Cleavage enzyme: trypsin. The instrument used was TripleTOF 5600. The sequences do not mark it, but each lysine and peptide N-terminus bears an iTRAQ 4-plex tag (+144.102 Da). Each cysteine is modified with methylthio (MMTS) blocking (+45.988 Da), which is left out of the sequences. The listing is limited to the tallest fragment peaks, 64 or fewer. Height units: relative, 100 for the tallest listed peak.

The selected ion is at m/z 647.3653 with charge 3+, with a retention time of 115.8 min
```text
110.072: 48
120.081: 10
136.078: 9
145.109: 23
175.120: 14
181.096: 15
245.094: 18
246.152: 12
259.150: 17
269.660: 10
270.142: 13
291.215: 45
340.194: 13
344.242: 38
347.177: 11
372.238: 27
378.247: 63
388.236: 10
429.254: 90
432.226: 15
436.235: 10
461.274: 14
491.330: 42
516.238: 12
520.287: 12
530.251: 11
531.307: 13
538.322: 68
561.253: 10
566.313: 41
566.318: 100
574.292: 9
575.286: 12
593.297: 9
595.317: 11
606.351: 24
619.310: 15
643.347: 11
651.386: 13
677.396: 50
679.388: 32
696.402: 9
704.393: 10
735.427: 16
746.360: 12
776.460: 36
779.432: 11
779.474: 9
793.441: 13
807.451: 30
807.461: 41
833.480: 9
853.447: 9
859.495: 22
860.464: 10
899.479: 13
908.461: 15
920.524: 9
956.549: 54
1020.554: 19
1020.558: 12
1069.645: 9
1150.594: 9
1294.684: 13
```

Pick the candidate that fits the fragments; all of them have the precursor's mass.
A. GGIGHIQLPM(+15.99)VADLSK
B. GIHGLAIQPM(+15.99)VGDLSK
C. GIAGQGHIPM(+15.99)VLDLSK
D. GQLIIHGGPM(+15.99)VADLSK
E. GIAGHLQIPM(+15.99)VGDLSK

(A)

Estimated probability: 0.99
Assigned peaks:
| m/z | ion |
|---|---|
| 110.072 | imm H |
| 145.109 | tag ion |
| 245.094 | internal PM(+15.99) |
| 259.150 | b2 |
| 291.215 | y1 |
| 344.242 | a3 |
| 372.238 | b3 |
| 378.247 | y2 |
| 429.254 | b4 |
| 491.330 | y3 |
| 538.322 | a5 |
| 566.318 | b5 |
| 606.351 | y4 |
| 677.396 | y5 |
| 776.460 | y6 |
| 807.461 | b7 |
| 859.495 | y7-CH4SO |
| 956.549 | y8-CH4SO |
| 1020.554 | y8 |
| 1069.645 | y9-CH4SO |